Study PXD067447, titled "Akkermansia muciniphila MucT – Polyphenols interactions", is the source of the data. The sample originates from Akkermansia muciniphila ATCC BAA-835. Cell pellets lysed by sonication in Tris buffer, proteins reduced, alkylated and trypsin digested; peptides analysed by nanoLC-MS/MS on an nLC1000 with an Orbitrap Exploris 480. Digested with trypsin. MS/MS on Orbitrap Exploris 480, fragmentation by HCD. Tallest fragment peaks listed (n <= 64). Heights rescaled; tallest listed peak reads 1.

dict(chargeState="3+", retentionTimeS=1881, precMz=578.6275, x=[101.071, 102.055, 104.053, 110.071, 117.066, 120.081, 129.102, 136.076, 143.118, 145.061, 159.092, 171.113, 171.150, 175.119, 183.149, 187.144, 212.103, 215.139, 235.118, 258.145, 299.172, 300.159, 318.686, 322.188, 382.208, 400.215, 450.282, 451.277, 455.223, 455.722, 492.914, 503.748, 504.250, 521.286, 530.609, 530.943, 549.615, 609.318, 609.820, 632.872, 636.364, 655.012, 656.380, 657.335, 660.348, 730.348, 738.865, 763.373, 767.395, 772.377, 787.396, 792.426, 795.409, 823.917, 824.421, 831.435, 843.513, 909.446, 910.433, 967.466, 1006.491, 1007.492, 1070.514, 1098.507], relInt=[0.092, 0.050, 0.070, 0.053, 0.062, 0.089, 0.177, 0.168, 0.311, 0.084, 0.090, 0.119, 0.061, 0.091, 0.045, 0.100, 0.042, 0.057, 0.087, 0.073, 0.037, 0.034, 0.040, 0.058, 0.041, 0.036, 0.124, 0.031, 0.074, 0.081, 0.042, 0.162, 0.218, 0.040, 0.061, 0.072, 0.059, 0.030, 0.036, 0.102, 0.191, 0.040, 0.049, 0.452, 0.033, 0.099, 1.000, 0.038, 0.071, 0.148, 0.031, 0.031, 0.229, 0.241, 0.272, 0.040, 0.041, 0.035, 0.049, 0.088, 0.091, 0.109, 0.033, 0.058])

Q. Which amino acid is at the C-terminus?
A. Arginine, written R.

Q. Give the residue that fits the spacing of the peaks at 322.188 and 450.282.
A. Delta = 128.094; match: lysine (K) (residue mass 128.095).

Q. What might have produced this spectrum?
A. SGLYGREFGMWKFR, probability 0.99

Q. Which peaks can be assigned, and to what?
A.
- y1, 175.119
- y2, 322.188
- y3, 450.282
- y4, 636.364
- y4(2+), 318.686
- y5, 767.395
- y6, 824.421
- y10(2+), 657.335
- y11(2+), 738.865
- y11(3+), 492.914
- y12(2+), 795.409
- y12(3+), 530.609
- y13(2+), 823.917
- y13(3+), 549.615
- b2, 145.061
- b3, 258.145
- b7, 763.373
- b8, 910.433
- b8(2+), 455.722
- b9, 967.466
- b10, 1098.507
- y11-NH3(2+), 730.348
- a2, 117.066
- a10, 1070.514
- internal GL-CO, 143.118
- internal GL, 171.113
- Imm-E, 102.055
- Imm-M, 104.053
- Imm-F, 120.081
- Imm-Y, 136.076
- Imm-W, 159.092
- y12(3+) 13C, 530.943